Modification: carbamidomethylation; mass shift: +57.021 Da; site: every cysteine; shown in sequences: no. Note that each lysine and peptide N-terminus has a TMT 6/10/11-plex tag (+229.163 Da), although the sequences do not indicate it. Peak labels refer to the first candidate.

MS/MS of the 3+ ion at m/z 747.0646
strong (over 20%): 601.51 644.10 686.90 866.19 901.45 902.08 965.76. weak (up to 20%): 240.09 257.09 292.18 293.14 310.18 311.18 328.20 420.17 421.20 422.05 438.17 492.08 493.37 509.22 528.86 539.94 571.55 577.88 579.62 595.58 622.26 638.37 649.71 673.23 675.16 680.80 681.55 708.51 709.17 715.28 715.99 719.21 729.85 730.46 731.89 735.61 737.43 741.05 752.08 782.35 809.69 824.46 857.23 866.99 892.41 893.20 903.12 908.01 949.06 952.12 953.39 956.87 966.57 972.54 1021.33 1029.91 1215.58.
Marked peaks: 310.18: y2, 438.17: y3, 509.22: y4, 493.37: b5++, 528.86: b6++, 644.10: b8++, 708.51: b9++, 809.69: b11++, 866.19: b12++, 901.45: b13++, 965.76: b14++, 292.18: y2-H2O, 420.17: y3-H2O, 421.20: y3-NH3, 422.05: y3-NH3 isotope
First choice: LAKVDATEESDLAQQY
Est. probability: 99%
Modifications: only the fixed ones
Molecular formula: C92[13C]8H161N21[15N]2O34
Calculated monoisotopic mass: 2238.1785 Da
Mass error: -2.9 ppm
Explained intensity: 48%
Bonds covered: 8 of 15
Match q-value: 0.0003
From protein: Protein disulfide-isomerase (P4hb, P04785)
Organism: Rattus norvegicus
Order taken from the database: L1-D5, T7-E8, S10-D11, Q15-Y16

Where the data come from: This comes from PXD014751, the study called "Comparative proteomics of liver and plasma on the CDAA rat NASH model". Material from Rattus norvegicus was analysed. Experimental condition: strain: Han Wistar (RjHan:WI); time: 12 weeks on diet; diet: CDAA and CSAA animals mixed in one TMT plex. For digestion, trypsin was used. Instrument: Orbitrap Fusion Lumos; fragmentation: CID. Fragment masses are of low resolution, good to about 0.5 m/z.